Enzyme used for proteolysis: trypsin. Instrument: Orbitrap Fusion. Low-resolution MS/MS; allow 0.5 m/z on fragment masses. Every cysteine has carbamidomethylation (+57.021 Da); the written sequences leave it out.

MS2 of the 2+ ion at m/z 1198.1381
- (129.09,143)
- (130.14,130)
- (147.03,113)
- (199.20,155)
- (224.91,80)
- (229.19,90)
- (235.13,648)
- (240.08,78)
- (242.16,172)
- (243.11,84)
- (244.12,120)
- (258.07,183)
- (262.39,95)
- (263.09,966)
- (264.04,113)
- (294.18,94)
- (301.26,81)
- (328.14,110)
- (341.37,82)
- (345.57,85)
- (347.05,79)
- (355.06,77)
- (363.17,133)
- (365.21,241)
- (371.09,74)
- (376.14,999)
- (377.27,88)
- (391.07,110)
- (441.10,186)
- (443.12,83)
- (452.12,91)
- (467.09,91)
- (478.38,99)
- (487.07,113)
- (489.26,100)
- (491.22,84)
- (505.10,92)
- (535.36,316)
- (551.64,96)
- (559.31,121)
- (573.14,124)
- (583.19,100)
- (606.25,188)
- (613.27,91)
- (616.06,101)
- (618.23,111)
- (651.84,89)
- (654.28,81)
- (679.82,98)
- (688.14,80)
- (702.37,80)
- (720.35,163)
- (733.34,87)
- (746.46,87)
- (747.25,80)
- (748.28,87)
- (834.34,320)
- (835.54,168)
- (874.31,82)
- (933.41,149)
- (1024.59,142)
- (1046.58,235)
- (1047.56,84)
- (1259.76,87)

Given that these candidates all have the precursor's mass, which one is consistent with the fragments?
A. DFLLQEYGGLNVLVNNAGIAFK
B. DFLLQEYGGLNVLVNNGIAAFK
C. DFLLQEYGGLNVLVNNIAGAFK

A
The counts of b and y ions that match are 16 for A, 14 for B and 14 for C.

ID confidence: very strong
Peak annotations: {"y1-H2O": 129.09, "y1": 147.03, "a2": 235.13, "b2": 263.09, "y2": 294.18, "y3-H2O": 347.05, "y3": 365.21, "b3": 376.14, "b3 13C": 377.27, "y4": 478.38, "b4": 489.26, "y5": 535.36, "y6": 606.25, "y7-H2O": 702.37, "y7": 720.35, "b6": 746.46, "y8": 834.34, "y8 13C": 835.54, "y9": 933.41, "y10": 1046.58, "y10 13C": 1047.56, "y12": 1259.76}